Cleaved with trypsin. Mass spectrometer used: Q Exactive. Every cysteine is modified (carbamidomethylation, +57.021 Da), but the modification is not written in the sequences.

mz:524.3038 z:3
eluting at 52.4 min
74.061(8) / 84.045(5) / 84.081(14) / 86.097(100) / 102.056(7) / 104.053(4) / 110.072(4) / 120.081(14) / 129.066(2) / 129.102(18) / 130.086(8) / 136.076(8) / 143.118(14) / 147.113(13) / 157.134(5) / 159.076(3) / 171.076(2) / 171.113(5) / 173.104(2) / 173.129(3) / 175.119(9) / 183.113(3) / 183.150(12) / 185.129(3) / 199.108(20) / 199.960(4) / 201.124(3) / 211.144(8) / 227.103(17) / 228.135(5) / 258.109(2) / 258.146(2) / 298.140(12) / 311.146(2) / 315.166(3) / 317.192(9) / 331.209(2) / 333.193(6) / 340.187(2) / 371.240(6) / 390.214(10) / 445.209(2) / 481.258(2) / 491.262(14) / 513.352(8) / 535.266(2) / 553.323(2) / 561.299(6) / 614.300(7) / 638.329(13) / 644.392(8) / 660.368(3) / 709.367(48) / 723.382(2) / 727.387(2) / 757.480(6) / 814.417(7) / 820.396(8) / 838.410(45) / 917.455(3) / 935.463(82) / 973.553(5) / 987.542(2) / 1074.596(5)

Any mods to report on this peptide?
Negative.

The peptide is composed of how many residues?
A total of 14 residues.

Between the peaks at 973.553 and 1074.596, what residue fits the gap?
The separation is 101.043, consistent with threonine (T) at residue mass 101.048.

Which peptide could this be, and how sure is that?
AVINVTSEIMPLKR
Certainty: almost certain

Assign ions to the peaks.
ion	m/z
Imm-T	74.061
Imm-E-18	84.045
Imm-K-17	84.081
Imm-L/I	86.097
Imm-E	102.056
Imm-M	104.053
a2	143.118
b2	171.113
y1	175.119
NVT internal	315.166
y4	513.352
y5	644.392
y6	757.480
y8	973.553
y9	1074.596
Probable second peptide in the scan: LPEAFTGWK, charge 2, m/z 524.78; its peaks: y1 147.113, b2 211.144, y2 333.193, b3 340.187, y3 390.214, y4 491.262, y5 638.329, y6 709.367, y7 838.410, y8 935.463